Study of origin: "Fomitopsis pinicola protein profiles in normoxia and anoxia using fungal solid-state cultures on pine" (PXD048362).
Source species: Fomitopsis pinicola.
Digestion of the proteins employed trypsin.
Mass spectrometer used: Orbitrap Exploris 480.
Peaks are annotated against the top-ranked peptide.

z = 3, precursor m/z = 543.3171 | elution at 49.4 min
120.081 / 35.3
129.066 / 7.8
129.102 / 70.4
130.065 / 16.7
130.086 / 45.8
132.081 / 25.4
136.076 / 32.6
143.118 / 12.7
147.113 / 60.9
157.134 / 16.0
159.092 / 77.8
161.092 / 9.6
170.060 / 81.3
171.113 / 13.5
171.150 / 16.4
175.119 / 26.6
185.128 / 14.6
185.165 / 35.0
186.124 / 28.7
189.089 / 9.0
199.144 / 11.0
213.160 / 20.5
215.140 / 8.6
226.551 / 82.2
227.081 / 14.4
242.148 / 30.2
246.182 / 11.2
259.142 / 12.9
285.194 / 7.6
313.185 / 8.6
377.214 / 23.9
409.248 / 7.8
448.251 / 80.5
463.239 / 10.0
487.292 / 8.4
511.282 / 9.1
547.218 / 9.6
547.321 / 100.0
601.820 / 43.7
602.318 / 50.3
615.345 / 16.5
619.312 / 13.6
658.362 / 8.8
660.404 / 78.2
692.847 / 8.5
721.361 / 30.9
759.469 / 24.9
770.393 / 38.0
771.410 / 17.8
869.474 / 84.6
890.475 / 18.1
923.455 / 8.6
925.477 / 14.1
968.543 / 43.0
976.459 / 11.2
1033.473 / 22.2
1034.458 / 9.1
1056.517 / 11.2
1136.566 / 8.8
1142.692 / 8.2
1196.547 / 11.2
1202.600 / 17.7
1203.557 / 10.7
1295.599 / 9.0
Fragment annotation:
175.119,y1
377.214,y3
448.251,y4
547.321,y5
660.404,y6
759.469,y7
189.089,b2
487.292,b5
869.474,b9
968.543,b10
259.142,y2-NH3
161.092,a2
Top hit: TSGLKPDAVVIVATTR [99%]
PTMs: none; Calculated monoisotopic mass: 1626.9305 Da; Precursor mass error: -0.6 ppm; Explained intensity: 29%; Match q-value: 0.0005